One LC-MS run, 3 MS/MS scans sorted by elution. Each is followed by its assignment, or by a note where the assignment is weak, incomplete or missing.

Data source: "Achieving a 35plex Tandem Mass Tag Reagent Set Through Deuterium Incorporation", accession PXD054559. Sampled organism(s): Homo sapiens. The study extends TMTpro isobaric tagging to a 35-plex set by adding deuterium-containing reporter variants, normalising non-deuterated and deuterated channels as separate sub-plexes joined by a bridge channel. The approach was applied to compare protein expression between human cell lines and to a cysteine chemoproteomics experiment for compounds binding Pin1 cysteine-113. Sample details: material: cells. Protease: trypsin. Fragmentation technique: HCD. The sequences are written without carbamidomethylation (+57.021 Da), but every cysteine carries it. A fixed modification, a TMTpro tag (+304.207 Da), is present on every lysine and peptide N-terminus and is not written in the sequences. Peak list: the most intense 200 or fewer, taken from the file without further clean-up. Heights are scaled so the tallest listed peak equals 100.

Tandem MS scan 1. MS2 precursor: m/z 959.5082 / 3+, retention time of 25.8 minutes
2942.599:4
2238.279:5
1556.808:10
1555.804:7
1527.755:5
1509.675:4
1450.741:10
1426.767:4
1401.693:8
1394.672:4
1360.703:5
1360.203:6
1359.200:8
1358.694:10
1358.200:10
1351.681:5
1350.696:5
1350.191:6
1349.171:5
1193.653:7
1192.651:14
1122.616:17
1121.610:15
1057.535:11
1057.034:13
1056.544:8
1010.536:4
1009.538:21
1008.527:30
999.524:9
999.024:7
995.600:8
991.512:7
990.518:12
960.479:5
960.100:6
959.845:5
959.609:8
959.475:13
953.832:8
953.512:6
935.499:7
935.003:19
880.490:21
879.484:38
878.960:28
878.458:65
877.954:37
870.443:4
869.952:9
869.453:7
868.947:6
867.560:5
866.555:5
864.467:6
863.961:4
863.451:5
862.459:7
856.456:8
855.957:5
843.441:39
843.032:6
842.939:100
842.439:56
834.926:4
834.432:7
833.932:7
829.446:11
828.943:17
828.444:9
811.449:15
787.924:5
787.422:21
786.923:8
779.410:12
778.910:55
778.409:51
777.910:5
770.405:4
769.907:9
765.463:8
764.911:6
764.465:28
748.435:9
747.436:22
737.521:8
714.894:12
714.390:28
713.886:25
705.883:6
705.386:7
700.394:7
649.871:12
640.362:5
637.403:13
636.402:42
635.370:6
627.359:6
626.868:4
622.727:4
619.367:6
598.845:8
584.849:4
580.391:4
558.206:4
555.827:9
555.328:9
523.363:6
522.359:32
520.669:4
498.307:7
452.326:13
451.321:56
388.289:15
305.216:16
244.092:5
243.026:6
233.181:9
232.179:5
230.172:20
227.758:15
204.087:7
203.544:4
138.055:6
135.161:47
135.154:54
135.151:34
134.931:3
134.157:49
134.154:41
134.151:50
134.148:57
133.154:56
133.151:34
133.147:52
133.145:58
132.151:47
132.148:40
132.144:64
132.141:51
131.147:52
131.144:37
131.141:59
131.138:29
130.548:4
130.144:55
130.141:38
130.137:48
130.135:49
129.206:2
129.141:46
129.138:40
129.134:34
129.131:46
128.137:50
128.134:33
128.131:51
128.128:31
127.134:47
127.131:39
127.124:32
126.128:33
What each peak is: 451.321 y1 +K; 522.359 y2 +A; 636.402 y3 +N; 764.465 y4 +Q; 879.484 y5 +D; 1008.527 y6 +E; 1121.610 y7 +L; 1192.651 y8 +A; 737.521 b1 +K; 866.555 b2 +E; 995.600 b3 +E; 498.307 b3(2+); 555.328 b4(2+) +N; 598.845 b5(2+) +S; 1426.767 b7 +TE; 713.886 b7(2+); 1555.804 b8 +E; 778.409 b8(2+); 842.439 b9(2+) +Q; 877.954 b10(2+) +A; 999.024 b12(2+) +LE; 1056.544 b13(2+) +D; 619.367 y3-NH3; 747.436 y4-NH3; 862.459 y5-NH3; 990.518 y6-H2O; 640.362 b6-H2O(2+); 705.386 b7-NH3(2+); 769.907 b8-NH3(2+); 833.932 b9-NH3(2+); 868.947 b10-H2O(2+); 869.453 b10-NH3(2+); 953.512 precursor-NH3(3+); 244.092 int. EN; 305.216 cleaved tag; 126.128 tag reporter; 127.124 tag reporter; 127.131 tag reporter; 127.134 tag reporter; 128.128 tag reporter; 128.131 tag reporter; 128.134 tag reporter; 128.137 tag reporter; 129.131 tag reporter; 129.134 tag reporter; 129.138 tag reporter; 129.141 tag reporter; 130.135 tag reporter; 130.137 tag reporter; 130.141 tag reporter; 130.144 tag reporter; 131.138 tag reporter; 131.141 tag reporter; 131.144 tag reporter; 131.147 tag reporter; 132.141 tag reporter; 132.144 tag reporter; 132.148 tag reporter; 132.151 tag reporter; 133.145 tag reporter; 133.147 tag reporter; 133.151 tag reporter; 133.154 tag reporter; 134.148 tag reporter; 134.151 tag reporter; 134.154 tag reporter; 134.157 tag reporter; 135.151 tag reporter; 135.154 tag reporter; 135.161 tag reporter; 452.326 y1+i; 523.363 y2+i; 555.827 b4(2+)+i; 637.403 y3+i; 705.883 b7-NH3(2+)+i; 714.390 b7(2+)+i; 714.894 b7(2+)+2i; 748.435 y4-NH3+i; 765.463 y4+i; 770.405 b8-NH3(2+)+i; 778.910 b8(2+)+i; 779.410 b8(2+)+2i; 834.432 b9-NH3(2+)+i; 834.926 b9-NH3(2+)+2i; 842.939 b9(2+)+i; 843.441 b9(2+)+2i; 867.560 b2+i; 869.952 b10-NH3(2+)+i; 878.458 b10(2+)+i; 878.960 b10(2+)+2i; 880.490 y5+i; 999.524 b12(2+)+i; 1009.538 y6+i; 1010.536 y6+2i; 1122.616 y7+i; 1193.653 y8+i; 1556.808 b8+i
Possible peptides:
1. KEENSTEEQALEDQNAK at M+1 (98%)
PTMs: only the fixed ones
Theoretical neutral mass: 2874.5028 Da
Share of listed intensity explained: 85%

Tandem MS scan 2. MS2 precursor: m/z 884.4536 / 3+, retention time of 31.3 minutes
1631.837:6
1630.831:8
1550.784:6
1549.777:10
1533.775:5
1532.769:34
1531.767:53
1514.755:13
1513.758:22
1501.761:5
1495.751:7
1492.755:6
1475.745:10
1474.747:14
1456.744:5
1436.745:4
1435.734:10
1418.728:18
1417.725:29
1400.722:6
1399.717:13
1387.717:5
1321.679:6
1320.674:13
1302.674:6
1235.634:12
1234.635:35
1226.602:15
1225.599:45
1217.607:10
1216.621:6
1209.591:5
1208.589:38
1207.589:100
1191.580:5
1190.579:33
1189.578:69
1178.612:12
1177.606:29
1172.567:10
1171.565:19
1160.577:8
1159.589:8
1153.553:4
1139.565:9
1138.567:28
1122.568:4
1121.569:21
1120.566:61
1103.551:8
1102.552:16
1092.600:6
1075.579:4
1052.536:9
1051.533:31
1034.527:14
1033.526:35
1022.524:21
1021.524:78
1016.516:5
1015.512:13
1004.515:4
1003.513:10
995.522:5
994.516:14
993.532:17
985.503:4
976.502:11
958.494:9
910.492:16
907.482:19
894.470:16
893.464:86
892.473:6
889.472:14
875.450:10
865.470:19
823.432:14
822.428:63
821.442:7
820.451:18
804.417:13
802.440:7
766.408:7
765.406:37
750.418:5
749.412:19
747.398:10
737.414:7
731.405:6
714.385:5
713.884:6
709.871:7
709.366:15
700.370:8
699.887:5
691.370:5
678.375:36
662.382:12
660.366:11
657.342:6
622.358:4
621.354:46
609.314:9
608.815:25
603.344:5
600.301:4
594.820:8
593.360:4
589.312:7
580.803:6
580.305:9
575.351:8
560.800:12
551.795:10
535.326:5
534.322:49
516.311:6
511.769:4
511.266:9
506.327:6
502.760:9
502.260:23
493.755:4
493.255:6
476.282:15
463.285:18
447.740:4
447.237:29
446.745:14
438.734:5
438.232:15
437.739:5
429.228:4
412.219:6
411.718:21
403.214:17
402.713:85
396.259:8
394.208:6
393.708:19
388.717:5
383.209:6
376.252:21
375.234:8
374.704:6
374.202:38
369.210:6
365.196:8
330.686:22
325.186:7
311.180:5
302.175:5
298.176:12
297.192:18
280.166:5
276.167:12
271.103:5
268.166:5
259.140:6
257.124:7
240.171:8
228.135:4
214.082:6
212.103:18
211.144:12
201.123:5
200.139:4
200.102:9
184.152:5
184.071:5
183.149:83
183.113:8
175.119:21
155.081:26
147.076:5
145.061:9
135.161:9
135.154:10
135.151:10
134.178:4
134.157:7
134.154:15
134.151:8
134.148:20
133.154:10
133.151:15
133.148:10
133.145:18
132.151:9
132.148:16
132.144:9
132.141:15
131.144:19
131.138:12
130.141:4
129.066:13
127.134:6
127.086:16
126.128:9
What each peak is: none made
Possible peptides: unassigned

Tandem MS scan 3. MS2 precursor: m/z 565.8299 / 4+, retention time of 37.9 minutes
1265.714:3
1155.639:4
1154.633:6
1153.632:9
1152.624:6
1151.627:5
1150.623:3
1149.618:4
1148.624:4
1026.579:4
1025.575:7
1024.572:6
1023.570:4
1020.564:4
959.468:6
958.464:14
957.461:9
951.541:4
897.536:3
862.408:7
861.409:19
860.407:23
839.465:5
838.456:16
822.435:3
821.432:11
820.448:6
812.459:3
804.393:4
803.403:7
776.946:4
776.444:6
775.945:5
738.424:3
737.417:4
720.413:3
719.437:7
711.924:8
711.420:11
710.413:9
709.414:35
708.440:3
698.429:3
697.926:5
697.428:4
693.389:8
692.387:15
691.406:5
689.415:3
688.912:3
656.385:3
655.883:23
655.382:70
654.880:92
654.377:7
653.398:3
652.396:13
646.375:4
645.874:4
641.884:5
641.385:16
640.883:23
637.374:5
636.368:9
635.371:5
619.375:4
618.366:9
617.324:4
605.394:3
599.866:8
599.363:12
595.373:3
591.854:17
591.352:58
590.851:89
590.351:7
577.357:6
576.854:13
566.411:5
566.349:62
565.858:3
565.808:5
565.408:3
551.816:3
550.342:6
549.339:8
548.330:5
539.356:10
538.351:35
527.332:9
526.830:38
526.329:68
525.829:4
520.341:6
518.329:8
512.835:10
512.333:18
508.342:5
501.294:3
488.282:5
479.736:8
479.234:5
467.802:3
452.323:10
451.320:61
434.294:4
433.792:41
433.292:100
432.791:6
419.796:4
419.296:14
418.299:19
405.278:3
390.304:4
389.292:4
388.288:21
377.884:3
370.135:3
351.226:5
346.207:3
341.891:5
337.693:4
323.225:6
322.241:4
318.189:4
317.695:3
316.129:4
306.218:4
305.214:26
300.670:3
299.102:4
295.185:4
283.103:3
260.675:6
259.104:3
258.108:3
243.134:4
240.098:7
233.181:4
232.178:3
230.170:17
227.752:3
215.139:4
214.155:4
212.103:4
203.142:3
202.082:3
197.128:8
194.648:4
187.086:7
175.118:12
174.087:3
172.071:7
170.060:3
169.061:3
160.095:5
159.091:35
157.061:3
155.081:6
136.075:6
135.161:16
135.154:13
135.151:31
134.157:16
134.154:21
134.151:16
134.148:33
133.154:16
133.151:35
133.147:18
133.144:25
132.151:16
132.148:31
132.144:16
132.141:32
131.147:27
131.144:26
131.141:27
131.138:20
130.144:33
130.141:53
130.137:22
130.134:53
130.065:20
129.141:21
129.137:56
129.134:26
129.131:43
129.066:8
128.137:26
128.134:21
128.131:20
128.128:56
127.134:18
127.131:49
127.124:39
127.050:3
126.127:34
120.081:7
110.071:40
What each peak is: 451.320 y1 +K; 538.351 y2 +S; 652.396 y3 +N; 709.414 y4 +G; 838.456 y5 +E; 951.541 y6 +I; 433.292 b2(2+) +QK; 526.329 b3(2+) +W; 590.851 b4(2+) +E; 654.880 b5(2+) +Q; 711.420 b6(2+) +I; 775.945 b7(2+) +E; 520.341 y2-H2O; 260.675 y2-H2O(2+); 635.371 y3-NH3; 317.695 y3-H2O(2+); 318.189 y3-NH3(2+); 691.406 y4-H2O; 692.387 y4-NH3; 346.207 y4-H2O(2+); 820.448 y5-H2O; 821.432 y5-NH3; 645.874 b5-H2O(2+); 646.375 b5-NH3(2+); 405.278 a1; 172.071 int. GN; 174.087 int. NS-CO; 202.082 int. NS; 215.139 int. IE-CO; 240.098 int. EQ-H2O; 243.134 int. IE; 258.108 int. EQ; 259.104 int. GNS; 316.129 int. WE; 159.091 Imm-W; 305.214 cleaved tag; 126.127 tag reporter; 127.124 tag reporter; 127.131 tag reporter; 127.134 tag reporter; 128.128 tag reporter; 128.131 tag reporter; 128.134 tag reporter; 128.137 tag reporter; 129.131 tag reporter; 129.134 tag reporter; 129.137 tag reporter; 129.141 tag reporter; 130.134 tag reporter; 130.137 tag reporter; 130.141 tag reporter; 130.144 tag reporter; 131.138 tag reporter; 131.141 tag reporter; 131.144 tag reporter; 131.147 tag reporter; 132.141 tag reporter; 132.144 tag reporter; 132.148 tag reporter; 132.151 tag reporter; 133.144 tag reporter; 133.147 tag reporter; 133.151 tag reporter; 133.154 tag reporter; 134.148 tag reporter; 134.151 tag reporter; 134.154 tag reporter; 134.157 tag reporter; 135.151 tag reporter; 135.154 tag reporter; 135.161 tag reporter; 160.095 Imm-W+i; 306.218 cleaved tag+i; 433.792 b2(2+)+i; 434.294 b2(2+)+2i; 452.323 y1+i; 526.830 b3(2+)+i; 527.332 b3(2+)+2i; 539.356 y2+i; 591.352 b4(2+)+i; 591.854 b4(2+)+2i; 653.398 y3+i; 655.382 b5(2+)+i; 655.883 b5(2+)+2i; 656.385 b5(2+)+3i; 693.389 y4-NH3+i; 710.413 y4+i; 711.924 b6(2+)+i; 776.444 b7(2+)+i; 776.946 b7(2+)+2i; 822.435 y5-NH3+i; 839.465 y5+i
Possible peptides:
1. QKWEQIEGNSK at M+1 (99%)
PTMs: only the fixed ones
Theoretical neutral mass: 2258.2841 Da
Share of listed intensity explained: 72%